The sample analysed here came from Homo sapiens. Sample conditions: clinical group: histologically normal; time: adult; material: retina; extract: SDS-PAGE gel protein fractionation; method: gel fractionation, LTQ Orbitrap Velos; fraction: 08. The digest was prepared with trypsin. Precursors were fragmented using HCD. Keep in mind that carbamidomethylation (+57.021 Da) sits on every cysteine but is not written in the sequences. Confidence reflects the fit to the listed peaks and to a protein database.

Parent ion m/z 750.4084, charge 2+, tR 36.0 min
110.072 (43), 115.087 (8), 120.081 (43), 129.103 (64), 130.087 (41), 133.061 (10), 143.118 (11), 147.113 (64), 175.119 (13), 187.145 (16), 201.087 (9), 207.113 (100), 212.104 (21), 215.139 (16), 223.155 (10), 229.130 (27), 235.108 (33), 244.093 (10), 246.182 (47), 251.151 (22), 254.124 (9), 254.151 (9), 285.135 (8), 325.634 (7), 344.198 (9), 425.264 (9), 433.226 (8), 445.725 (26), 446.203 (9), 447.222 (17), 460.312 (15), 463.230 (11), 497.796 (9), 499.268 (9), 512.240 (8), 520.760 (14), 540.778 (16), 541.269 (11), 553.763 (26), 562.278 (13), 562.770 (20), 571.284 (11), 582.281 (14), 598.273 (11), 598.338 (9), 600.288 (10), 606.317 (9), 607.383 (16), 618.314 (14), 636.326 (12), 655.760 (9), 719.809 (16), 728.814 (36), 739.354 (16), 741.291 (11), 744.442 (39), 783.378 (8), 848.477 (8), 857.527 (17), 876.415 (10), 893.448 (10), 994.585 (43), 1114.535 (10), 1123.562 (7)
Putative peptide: SFN[Deamidated]RHLHFTLVK
Chance of being right: 99%
Formula: C70H106N20O17
Intensity explained: 64%
Bond coverage: 9 of 11
Neutral mass: 1498.802 Da
Residues the ladder does not order: S1-F2, N3-R4
Annotation: 110.072 [Imm-H] | 120.081 [Imm-F] | 129.103 [y1-18] | 130.087 [y1-17] | 147.113 [y1] | 187.145 [internal-TL-28] | 207.113 [a2] | 215.139 [internal-TL] | 223.155 [internal-HL-28] | 235.108 [b2] | 246.182 [y2] | 251.151 [internal-HL] | 285.135 [internal-HF] | 447.222 [b7^2] | 460.312 [y4] | 497.796 [y8^2] | 499.268 [internal-LHFT] | 512.240 [b8-17^2] | 520.760 [b8^2] | 562.278 [b9-18^2] | 562.770 [b9-17^2] | 571.284 [b9^2] | 607.383 [y5] | 739.354 [b6-17] | 744.442 [y6] | 857.527 [y7] | 876.415 [b7-17] | 893.448 [b7] | 994.585 [y8]